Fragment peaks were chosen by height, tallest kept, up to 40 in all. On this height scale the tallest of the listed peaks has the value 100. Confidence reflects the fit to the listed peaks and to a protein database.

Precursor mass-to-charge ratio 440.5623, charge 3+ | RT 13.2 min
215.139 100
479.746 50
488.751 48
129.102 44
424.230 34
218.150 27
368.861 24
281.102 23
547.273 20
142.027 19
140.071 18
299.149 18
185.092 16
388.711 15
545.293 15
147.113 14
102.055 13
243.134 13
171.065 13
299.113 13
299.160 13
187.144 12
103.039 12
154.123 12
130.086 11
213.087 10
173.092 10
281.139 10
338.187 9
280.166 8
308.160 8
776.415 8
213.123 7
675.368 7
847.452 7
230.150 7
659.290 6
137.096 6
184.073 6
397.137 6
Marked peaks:
147.11	y1 +K
218.15	y2 +A
547.27	y5 +AEE
675.37	y6 +K
338.19	y6(2+)
776.42	y7 +T
388.71	y7(2+)
847.45	y8 +A
424.23	y8(2+)
488.75	y9(2+) +E
545.29	y10(2+) +I
129.10	y1-18
130.09	y1-17
479.75	y9-18(2+)
213.09	b2-18
102.06	a1
173.09	internal-AT
187.14	internal-TI-28
215.14	internal-TI
230.15	internal-TK
243.13	internal-IE
Peptide matches:
* ETIEATKAEEAK 99%
Modified residues: none | Calculated monoisotopic mass: 1318.6616 Da | Intensity explained: 67% | Cleavages seen: 8 of 11 | From protein: Neurofilament light polypeptide (Nefl, P08551)

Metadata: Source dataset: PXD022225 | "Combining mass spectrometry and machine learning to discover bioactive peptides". Species of origin: Mus musculus. Conditions of this sample: material: brain; strain: C57BL/KS; genotype: Lepr db/+; health: lean control; time: age 15 weeks. Protease: none. Fragmentation used: HCD.